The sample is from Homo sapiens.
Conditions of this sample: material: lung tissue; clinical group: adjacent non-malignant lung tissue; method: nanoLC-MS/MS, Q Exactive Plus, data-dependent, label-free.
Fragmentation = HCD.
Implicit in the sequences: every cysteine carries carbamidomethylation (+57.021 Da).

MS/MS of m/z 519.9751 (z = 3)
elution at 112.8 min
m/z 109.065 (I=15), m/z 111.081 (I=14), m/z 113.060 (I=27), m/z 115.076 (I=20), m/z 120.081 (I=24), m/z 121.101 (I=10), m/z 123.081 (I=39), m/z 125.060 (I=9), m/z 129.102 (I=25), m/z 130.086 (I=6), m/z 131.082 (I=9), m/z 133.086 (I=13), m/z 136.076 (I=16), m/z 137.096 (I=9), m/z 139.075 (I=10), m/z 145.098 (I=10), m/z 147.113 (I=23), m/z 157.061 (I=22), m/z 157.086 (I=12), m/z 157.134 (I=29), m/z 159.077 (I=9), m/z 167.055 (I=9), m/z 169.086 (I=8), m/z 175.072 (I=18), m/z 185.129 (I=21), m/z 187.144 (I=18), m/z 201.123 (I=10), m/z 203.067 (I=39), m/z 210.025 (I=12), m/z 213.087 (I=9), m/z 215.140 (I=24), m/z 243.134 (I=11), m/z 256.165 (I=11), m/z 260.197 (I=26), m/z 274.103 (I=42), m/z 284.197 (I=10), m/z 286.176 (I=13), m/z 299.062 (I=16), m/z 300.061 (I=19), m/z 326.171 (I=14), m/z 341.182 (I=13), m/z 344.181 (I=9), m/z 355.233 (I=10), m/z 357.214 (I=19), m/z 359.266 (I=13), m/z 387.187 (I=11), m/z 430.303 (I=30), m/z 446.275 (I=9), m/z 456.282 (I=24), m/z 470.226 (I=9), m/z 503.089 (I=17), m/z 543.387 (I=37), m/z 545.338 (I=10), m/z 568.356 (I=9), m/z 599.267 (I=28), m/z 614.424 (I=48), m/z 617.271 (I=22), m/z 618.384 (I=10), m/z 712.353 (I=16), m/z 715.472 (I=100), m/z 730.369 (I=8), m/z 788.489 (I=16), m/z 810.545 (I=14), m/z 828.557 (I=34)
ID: SDAIETLLTAIAVIK, probability 99%
Mods: none; Chemical formula: C70H124N16O23; Intensity explained: 59%; Bond coverage: 11 of 14; Protein: Cleavage and polyadenylation specificity factor subunit 7 (CPSF7, Q8N684); Residues: 365-379
Peaks accounted for: 147.113: y1 | 260.197: y2 | 359.266: y3 | 430.303: y4 | 543.387: y5 | 614.424: y6 | 715.472: y7 | 828.557: y8 | 203.067: b2 | 274.103: b3 | 387.187: b4 | 730.369: b7 | 129.102: y1-H2O | 130.086: y1-NH3 | 810.545: y8-H2O | 599.267: b6-H2O | 712.353: b7-H2O | 175.072: a2 | 157.134: internal-AI-CO | 185.129: internal-AI | 187.144: internal-TL-CO | 215.140: internal-TL | 243.134: internal-IE | 256.165: internal-AIA | 284.197: internal-IAV | 286.176: internal-LTA | 326.171: internal-IET-H2O | 344.181: internal-IET | 355.233: internal-AIAV | 357.214: internal-TAIA